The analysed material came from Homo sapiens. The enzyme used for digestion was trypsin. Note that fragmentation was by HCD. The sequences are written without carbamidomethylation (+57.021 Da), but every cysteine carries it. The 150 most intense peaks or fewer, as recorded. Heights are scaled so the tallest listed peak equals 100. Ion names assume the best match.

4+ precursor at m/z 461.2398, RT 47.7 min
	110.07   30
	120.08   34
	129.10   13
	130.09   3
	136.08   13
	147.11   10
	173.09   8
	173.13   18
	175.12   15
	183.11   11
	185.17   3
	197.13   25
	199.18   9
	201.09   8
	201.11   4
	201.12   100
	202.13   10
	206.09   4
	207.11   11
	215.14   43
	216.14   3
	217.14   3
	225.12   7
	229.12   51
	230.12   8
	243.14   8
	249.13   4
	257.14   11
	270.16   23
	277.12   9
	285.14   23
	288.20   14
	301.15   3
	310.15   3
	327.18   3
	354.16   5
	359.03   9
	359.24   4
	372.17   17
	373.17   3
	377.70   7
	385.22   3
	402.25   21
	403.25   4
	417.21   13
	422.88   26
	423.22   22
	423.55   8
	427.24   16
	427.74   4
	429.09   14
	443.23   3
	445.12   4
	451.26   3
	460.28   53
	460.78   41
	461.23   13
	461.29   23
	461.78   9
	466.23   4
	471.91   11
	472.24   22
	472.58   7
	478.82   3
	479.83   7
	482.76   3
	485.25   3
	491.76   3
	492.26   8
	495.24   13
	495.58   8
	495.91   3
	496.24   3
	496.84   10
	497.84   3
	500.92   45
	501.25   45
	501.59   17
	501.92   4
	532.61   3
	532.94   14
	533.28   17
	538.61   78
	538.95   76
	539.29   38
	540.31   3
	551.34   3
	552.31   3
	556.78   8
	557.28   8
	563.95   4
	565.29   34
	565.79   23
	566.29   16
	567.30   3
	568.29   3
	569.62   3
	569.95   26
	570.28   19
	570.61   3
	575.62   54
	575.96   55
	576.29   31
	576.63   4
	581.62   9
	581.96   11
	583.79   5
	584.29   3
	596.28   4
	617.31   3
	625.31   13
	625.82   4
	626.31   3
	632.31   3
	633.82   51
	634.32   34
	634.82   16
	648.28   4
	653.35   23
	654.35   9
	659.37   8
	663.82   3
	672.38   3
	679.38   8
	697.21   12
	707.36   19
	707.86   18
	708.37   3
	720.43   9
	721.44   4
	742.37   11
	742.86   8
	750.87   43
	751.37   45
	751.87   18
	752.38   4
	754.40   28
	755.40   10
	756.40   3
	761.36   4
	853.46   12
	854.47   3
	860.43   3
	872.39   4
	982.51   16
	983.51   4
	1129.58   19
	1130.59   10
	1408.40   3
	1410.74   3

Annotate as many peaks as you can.
175.12: y1, 288.20: y2, 402.25: y3, 270.16: y4^2, 653.35: y5, 327.18: y5^2, 754.40: y6, 377.70: y6^2, 853.46: y7, 427.24: y7^2, 982.51: y8, 491.76: y8^2, 1129.58: y9, 565.29: y9^2, 633.82: y10^2, 422.88: y10^3, 707.36: y11^2, 471.91: y11^3, 750.87: y12^2, 500.92: y12^3, 538.61: y13^3, 581.62: y14^3, 229.12: b2, 860.43: b7, 495.24: b8^2, 385.22: y3-17, 482.76: y8-18^2, 556.78: y9-17^2, 625.31: y10-17^2, 742.37: y12-17^2, 201.12: a2, 215.14: int. EI-28, 225.12: int. EI-18, 243.14: int. EI, 249.13: int. FE-28, 257.14: int. FH-28, 277.12: int. FE, 285.14: int. FH, 354.16: int. SFH-18, 372.17: int. SFH, 485.25: int. ISFH, 110.07: imm(H), 120.08: imm(F), 202.13: a2 13C, 216.14: int. EI-28 13C, 230.12: b2 13C, 373.17: int. SFH 13C, 403.25: y3 13C, 423.22: y10^3 13C, 423.55: y10^3 13C2, 427.74: y7^2 13C, 501.25: y12^3 13C, 501.59: y12^3 13C2, 501.92: y12^3 13C3, 538.95: y13^3 13C, 557.28: y9-17^2 13C, 565.79: y9^2 13C, 566.29: y9^2 13C2, 581.96: y14^3 13C, 625.82: y10-17^2 13C, 634.32: y10^2 13C, 634.82: y10^2 13C2, 654.35: y5 13C, 707.86: y11^2 13C, 708.37: y11^2 13C2, 751.37: y12^2 13C, 751.87: y12^2 13C2, 752.38: y12^2 13C3, 755.40: y6 13C, 756.40: y6 13C2, 854.47: y7 13C, 983.51: y8 13C, 1130.59: y9 13C

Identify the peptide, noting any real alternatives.
VEISFHFEVTNHNIR
Reliability: very high